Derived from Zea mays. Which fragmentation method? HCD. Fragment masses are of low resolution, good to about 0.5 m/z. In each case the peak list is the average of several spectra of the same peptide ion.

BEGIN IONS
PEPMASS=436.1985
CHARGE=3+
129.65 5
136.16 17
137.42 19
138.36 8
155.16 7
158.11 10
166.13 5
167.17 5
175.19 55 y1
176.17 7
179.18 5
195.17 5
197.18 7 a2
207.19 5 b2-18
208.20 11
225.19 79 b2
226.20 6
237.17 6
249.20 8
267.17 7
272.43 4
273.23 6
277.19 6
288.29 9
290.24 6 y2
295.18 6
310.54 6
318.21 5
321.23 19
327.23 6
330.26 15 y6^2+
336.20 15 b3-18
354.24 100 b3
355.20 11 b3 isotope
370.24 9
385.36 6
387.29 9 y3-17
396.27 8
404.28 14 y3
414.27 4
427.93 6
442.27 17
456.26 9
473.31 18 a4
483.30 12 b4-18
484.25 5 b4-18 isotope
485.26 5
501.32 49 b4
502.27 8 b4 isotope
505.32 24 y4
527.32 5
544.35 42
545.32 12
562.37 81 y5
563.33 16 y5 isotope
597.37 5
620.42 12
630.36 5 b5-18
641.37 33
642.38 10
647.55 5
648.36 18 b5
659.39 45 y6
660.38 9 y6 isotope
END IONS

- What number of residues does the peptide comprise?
  Residues: 11.

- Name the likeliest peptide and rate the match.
  SHEFFPGTNDR (0.99)

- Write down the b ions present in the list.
  b2, b3, b4 and b5.

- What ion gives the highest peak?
  m/z 354.24 corresponds to b3, i.e. the first 3 residues (SHE), charge 1+.